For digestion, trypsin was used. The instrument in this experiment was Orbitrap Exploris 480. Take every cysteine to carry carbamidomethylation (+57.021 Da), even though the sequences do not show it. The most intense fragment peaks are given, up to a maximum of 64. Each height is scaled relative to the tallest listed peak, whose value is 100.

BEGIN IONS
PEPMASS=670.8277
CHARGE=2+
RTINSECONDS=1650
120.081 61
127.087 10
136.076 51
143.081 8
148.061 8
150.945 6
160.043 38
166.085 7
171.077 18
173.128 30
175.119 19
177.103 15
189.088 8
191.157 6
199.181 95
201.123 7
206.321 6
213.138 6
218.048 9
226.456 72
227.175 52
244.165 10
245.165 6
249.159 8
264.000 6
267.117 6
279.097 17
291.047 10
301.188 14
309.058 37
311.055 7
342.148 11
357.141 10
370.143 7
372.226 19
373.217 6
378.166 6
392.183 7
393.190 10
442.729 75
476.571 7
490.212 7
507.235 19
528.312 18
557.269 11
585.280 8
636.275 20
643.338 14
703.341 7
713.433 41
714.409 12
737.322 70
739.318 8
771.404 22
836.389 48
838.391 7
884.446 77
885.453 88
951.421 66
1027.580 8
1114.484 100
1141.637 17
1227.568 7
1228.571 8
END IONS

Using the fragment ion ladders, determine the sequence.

For precursor m/z 670.8277 and charge 2+: neutral mass 1339.641 Da.

We read the y series from the C-terminus, starting from water plus a proton (19.018):
y1 175.119: +156.101 = R
y3 393.190: +218.071 = a gap that may be A + M(+15.99), or M + S (this step gives no order)
y4 507.235: +114.045 = N
y5 636.275: +129.040 = E
y6 737.322: +101.047 = T
y7 836.389: +99.067 = V
y8 951.421: +115.032 = D
y9 1114.484: +163.063 = Y
y10 1227.568: +113.084 = L/I
The whole peptide (MH+) lies 113.08 above the last y ion, matching L/I

What the steps support is LLYDVTEN(218.071 Da)R; they leave the rest open. Leu and Ile weigh the same, so both are written L.

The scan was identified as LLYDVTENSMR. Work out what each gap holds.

SM weighs 218.073, for the gap of 218.071.
Total: 1339.644 Da calculated, 1339.641 Da from the precursor.

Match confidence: almost certain, 99%
Peak assignments: 136.076 -> immonium Y; 175.119 -> y1; 199.181 -> a2; 227.175 -> b2; 372.226 -> b3-H2O; 378.166 -> YDV internal; 392.183 -> LYD internal; 393.190 -> y3; 490.212 -> y4-NH3; 507.235 -> y4; 636.275 -> y5; 737.322 -> y6; 836.389 -> y7; 951.421 -> y8; 1114.484 -> y9; 1227.568 -> y10; 1228.571 -> y10 isotope